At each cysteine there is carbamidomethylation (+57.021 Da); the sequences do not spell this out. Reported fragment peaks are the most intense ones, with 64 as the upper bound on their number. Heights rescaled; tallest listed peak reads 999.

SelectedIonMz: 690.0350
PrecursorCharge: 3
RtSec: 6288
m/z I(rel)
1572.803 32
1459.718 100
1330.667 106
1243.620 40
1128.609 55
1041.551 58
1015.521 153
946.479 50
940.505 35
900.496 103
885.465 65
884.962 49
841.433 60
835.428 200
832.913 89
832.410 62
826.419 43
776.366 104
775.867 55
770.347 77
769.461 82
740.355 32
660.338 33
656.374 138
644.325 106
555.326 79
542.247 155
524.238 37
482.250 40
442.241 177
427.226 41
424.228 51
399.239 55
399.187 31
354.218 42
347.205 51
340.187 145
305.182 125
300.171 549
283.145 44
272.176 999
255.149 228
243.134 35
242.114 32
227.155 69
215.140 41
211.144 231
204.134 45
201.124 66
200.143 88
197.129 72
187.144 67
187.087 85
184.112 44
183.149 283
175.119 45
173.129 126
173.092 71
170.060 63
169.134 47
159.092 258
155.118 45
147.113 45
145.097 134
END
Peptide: WIVPLESDIDMLTLHTGK
Reliability: 99%
Not ruled out: -
Elemental formula: C94H150N22O28S | Precursor mass error: +5.8 ppm | Bonds covered: 15 of 17 | Protein match: ATPase (MXAN_3976, Q1D5B7) | Location: 412-429 | Species: Myxococcus xanthus | Order not fixed by the main ion series: W1-I2, S7-D8
Peaks accounted for:
mz,ion
272.176,a2
300.171,b2
183.149,int(PL-CO)
159.092,immonium W
211.144,int(PL)
835.428,y15 2+
442.241,y4
542.247,int(PLESD)
1015.521,y9
340.187,int(PLE)
656.374,y6
305.182,y3
1330.667,y12
900.496,y8
1459.718,y13
769.461,y7
555.326,y5
197.129,int(VP)
187.144,int(LT-CO)
885.465,y16 2+ isotope
399.239,b3
1128.609,y10
424.228,y4-H2O
884.962,y16 2+
169.134,int(VP-CO)
147.113,y1
204.134,y2
826.419,y15-H2O 2+
215.140,int(LT)
243.134,int(LE)
1572.803,y14

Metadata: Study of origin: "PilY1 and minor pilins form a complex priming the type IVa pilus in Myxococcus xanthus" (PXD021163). The material is from Myxococcus xanthus DK 1622. Sample conditions: strain: DK1622 derivative. Proteolytic enzyme: trypsin. The mass spectrometer was Q Exactive.